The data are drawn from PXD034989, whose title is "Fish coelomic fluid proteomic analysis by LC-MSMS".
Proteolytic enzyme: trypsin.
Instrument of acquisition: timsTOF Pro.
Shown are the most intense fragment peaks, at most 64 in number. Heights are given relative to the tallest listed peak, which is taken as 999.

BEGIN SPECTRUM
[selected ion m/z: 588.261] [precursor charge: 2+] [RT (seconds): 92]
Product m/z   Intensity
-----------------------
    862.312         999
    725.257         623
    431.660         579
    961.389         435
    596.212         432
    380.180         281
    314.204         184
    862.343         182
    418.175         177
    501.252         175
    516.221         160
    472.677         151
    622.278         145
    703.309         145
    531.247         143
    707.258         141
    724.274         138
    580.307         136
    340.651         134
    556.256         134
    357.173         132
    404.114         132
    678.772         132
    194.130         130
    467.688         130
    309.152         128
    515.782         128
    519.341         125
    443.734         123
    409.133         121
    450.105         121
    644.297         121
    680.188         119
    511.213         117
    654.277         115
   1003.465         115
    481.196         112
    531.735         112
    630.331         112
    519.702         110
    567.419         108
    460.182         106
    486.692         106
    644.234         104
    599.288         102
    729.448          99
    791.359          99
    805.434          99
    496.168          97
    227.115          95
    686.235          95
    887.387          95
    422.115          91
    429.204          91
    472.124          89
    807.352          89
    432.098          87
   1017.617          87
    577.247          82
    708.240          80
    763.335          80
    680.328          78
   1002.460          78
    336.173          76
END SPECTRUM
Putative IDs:
1. TLVHEC[+57.0215]C[+57.0215]EK (confidence 98%)
Share of listed intensity explained: 38%
Bonds covered: 4 of 8
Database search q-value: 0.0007
Observed mass: 1174.507 Da
Ion assignments:
- y4, 596.212
- y5, 725.257
- y6, 862.312
- y6^2, 431.660
- y7, 961.389
- y7^2, 481.196
- b3, 314.204
- b5, 580.307
- y3-18, 418.175
- y7-17^2, 472.677